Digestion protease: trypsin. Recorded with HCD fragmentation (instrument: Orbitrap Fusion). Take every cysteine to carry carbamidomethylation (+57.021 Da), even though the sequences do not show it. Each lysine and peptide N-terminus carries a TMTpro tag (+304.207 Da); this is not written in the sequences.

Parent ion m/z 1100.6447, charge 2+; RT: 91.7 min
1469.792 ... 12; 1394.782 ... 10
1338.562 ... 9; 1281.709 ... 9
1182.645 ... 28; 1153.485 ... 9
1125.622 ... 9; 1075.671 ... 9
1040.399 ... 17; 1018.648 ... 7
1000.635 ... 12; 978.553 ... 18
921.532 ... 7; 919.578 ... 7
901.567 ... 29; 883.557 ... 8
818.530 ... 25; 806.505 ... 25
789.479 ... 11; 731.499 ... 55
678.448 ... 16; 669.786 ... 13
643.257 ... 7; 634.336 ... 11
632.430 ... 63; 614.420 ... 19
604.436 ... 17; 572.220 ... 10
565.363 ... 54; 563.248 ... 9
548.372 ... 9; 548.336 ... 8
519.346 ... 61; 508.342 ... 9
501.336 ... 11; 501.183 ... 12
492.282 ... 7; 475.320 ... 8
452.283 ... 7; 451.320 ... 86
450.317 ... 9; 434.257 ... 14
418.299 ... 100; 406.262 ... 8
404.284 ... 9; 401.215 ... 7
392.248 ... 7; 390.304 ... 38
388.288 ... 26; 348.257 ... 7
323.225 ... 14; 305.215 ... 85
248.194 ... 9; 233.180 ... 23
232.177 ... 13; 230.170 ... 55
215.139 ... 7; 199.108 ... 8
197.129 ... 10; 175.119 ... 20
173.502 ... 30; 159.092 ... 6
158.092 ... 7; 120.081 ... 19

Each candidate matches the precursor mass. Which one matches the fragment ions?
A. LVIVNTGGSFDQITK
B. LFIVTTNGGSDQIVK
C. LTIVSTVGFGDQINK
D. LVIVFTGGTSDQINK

Option C: LTIVSTVGFGDQINK. Series b and y, matched ions: 2 for A, 4 for B, 19 for C and 7 for D.

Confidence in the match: confident
Peak labels:
ion	m/z
F immonium	120.08
int TI-H2O	197.13
int TI	215.14
whole tag	305.22
a(1)	390.30
b(1)	418.30
y(1)	451.32
b(2)-H2O	501.34
b(2)	519.35
y(2)-NH3	548.34
y(2)	565.36
a(3)	604.44
b(3)-H2O	614.42
b(3)	632.43
y(3)	678.45
b(4)	731.50
y(4)-NH3	789.48
y(4)	806.51
b(5)	818.53
b(6)-H2O	901.57
b(6)	919.58
y(5)	921.53
y(6)	978.55
b(7)-H2O	1000.64
b(7)	1018.65
b(8)	1075.67
y(7)	1125.62
y(8)	1182.65
y(9)	1281.71
b(11)	1394.78
y(11)	1469.79